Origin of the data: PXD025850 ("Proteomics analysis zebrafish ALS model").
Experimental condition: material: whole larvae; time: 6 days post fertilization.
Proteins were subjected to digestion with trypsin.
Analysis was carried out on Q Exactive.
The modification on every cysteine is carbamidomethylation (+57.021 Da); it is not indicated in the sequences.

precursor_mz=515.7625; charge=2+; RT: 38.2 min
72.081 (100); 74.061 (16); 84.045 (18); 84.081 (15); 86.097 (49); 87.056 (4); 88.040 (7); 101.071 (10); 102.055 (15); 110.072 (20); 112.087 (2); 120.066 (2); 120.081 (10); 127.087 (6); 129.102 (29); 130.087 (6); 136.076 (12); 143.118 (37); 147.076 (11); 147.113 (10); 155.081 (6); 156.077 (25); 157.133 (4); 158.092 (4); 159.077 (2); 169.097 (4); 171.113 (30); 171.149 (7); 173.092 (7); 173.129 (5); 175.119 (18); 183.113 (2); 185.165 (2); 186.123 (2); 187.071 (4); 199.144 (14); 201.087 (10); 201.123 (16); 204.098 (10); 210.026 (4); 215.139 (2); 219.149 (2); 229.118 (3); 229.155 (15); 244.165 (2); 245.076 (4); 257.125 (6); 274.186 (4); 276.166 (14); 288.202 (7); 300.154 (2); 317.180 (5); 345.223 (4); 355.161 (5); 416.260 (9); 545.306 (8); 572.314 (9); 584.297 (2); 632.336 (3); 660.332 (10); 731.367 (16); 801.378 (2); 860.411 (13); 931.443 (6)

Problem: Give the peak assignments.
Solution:
* 72.08 = imm(V)
* 84.05 = imm(E-H2O)
* 88.04 = imm(D)
* 102.06 = imm(E)
* 112.09 = imm(R-NH3)
* 143.12 = a2
* 158.09 = y1-NH3
* 171.11 = b2
* 175.12 = y1
* 274.19 = y2
* 300.15 = b3
* 345.22 = y3
* 416.26 = y4
* 545.31 = y5
* 660.33 = y6
* 731.37 = y7
* 860.41 = y8
* 931.44 = y9

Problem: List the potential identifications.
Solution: VAEADEAAVR
Probability: 99%

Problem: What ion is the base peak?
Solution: The ion imm(V) gives the peak at m/z 72.081; it corresponds to the immonium ion of valine.

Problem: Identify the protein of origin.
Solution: E3 ubiquitin-protein ligase HECTD3 (hectd3, F1QF19), residues 189 to 198.